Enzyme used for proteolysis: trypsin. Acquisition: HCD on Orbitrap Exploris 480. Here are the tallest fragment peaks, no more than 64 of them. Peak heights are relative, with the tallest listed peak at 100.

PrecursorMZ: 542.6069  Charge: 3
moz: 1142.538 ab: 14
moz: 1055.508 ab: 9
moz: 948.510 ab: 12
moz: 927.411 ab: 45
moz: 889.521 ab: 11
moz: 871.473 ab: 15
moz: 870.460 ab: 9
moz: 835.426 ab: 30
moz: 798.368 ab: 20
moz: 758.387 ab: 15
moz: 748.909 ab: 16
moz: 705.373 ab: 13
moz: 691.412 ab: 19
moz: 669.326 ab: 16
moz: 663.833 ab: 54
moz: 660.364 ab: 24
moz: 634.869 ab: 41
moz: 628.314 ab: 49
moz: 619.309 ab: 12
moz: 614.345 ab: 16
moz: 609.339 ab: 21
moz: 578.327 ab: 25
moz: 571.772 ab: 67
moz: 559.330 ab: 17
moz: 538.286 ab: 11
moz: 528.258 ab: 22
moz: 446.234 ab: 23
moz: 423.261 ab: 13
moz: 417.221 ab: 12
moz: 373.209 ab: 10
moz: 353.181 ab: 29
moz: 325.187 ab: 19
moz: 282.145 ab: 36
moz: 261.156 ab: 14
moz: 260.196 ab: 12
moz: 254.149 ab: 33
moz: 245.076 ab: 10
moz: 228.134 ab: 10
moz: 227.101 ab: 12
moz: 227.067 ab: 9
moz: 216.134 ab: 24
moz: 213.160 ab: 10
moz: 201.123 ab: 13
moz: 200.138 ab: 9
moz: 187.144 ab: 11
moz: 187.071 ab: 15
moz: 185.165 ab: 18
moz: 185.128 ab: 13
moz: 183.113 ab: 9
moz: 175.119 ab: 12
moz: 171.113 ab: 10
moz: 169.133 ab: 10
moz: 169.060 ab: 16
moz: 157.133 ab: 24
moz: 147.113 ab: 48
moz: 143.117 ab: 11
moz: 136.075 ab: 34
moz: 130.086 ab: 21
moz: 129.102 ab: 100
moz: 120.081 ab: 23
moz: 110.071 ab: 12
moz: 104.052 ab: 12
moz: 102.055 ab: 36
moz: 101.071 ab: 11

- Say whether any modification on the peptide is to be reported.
  No, there is none to report.

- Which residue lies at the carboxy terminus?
  Lysine, i.e. K.

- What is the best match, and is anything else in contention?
  EGLALSKEEMDYLK (99%)

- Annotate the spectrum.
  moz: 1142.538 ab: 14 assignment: y9+
moz: 1055.508 ab: 9 assignment: y8+
moz: 948.510 ab: 12 assignment: unknown
moz: 927.411 ab: 45 assignment: y7+
moz: 889.521 ab: 11 assignment: unknown
moz: 871.473 ab: 15 assignment: unknown
moz: 870.460 ab: 9 assignment: unknown
moz: 835.426 ab: 30 assignment: unknown
moz: 798.368 ab: 20 assignment: y6+
moz: 758.387 ab: 15 assignment: unknown
moz: 748.909 ab: 16 assignment: unknown
moz: 705.373 ab: 13 assignment: unknown
moz: 691.412 ab: 19 assignment: unknown
moz: 669.326 ab: 16 assignment: y5+
moz: 663.833 ab: 54 assignment: y11++
moz: 660.364 ab: 24 assignment: unknown
moz: 634.869 ab: 41 assignment: unknown
moz: 628.314 ab: 49 assignment: y10++
moz: 619.309 ab: 12 assignment: y10-H2O++
moz: 614.345 ab: 16 assignment: unknown
moz: 609.339 ab: 21 assignment: unknown
moz: 578.327 ab: 25 assignment: unknown
moz: 571.772 ab: 67 assignment: y9++
moz: 559.330 ab: 17 assignment: unknown
moz: 538.286 ab: 11 assignment: y4+
moz: 528.258 ab: 22 assignment: y8++
moz: 446.234 ab: 23 assignment: unknown
moz: 423.261 ab: 13 assignment: y3+
moz: 417.221 ab: 12 assignment: unknown
moz: 373.209 ab: 10 assignment: unknown
moz: 353.181 ab: 29 assignment: b4-H2O+
moz: 325.187 ab: 19 assignment: unknown
moz: 282.145 ab: 36 assignment: b3-H2O+
moz: 261.156 ab: 14 assignment: unknown
moz: 260.196 ab: 12 assignment: y2+
moz: 254.149 ab: 33 assignment: unknown
moz: 245.076 ab: 10 assignment: unknown
moz: 228.134 ab: 10 assignment: unknown
moz: 227.101 ab: 12 assignment: unknown
moz: 227.067 ab: 9 assignment: unknown
moz: 216.134 ab: 24 assignment: internal SK
moz: 213.160 ab: 10 assignment: unknown
moz: 201.123 ab: 13 assignment: internal LS
moz: 200.138 ab: 9 assignment: unknown
moz: 187.144 ab: 11 assignment: unknown
moz: 187.071 ab: 15 assignment: b2+
moz: 185.165 ab: 18 assignment: unknown
moz: 185.128 ab: 13 assignment: internal LA
moz: 183.113 ab: 9 assignment: internal LS-H2O
moz: 175.119 ab: 12 assignment: unknown
moz: 171.113 ab: 10 assignment: internal GL
moz: 169.133 ab: 10 assignment: unknown
moz: 169.060 ab: 16 assignment: b2-H2O+
moz: 157.133 ab: 24 assignment: internal LA-CO
moz: 147.113 ab: 48 assignment: y1+
moz: 143.117 ab: 11 assignment: internal GL-CO
moz: 136.075 ab: 34 assignment: Y immonium
moz: 130.086 ab: 21 assignment: y1-NH3+
moz: 129.102 ab: 100 assignment: y1-H2O+
moz: 120.081 ab: 23 assignment: unknown
moz: 110.071 ab: 12 assignment: unknown
moz: 104.052 ab: 12 assignment: M immonium
moz: 102.055 ab: 36 assignment: a1+
moz: 101.071 ab: 11 assignment: unknown

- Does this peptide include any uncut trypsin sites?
  Cleavage did not occur after K7; the total is 1.

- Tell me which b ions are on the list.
  b2.

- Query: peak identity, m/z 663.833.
  m/z 663.833 = y11++; the last 11 residues (ALSKEEMDYLK), charge 2+.